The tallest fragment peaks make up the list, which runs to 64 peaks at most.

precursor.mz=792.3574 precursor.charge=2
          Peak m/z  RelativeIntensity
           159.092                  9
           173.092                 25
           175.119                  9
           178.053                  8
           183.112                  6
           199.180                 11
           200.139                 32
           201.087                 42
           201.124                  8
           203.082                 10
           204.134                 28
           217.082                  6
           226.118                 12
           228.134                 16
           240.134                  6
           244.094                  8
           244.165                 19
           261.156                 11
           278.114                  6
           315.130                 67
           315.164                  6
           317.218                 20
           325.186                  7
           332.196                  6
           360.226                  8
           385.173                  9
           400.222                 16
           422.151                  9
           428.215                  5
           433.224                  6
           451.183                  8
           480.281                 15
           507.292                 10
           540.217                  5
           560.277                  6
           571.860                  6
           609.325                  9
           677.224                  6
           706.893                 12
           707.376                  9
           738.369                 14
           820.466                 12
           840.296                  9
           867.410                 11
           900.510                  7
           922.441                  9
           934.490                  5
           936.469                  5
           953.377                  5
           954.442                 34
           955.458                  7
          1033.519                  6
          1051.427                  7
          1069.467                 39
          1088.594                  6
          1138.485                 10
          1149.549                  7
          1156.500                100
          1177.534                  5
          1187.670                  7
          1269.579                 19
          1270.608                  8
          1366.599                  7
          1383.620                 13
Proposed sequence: AENLSDSEEEYLGK (0.50); AENISDSEEEYLGK (0.50)
Mass alone cannot separate the I and L versions.
Precursor neutral mass: 1582.700 Da
Ion assignments (best match):
173.092 → a2
183.112 → internal LS-18
200.139 → internal NL-28
201.087 → b2
201.124 → internal LS
204.134 → y2
217.082 → internal SE
228.134 → internal NL
244.094 → internal EN
315.130 → b3
315.164 → internal NLS
317.218 → y3
400.222 → a4
428.215 → b4
480.281 → y4
609.325 → y5
738.369 → y6
867.410 → y7
954.442 → y8
1069.467 → y9
1138.485 → y10-18
1156.500 → y10
1269.579 → y11
1366.599 → y12-17
1383.620 → y12

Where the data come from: The sample was prepared from Nicotiana benthamiana. The sample: material: leaf; treatment: biotin labelling; extract: streptavidin enrichment of biotinylated proteins. Proteolytic enzyme: trypsin. Instrument = Q Exactive; fragmentation = HCD.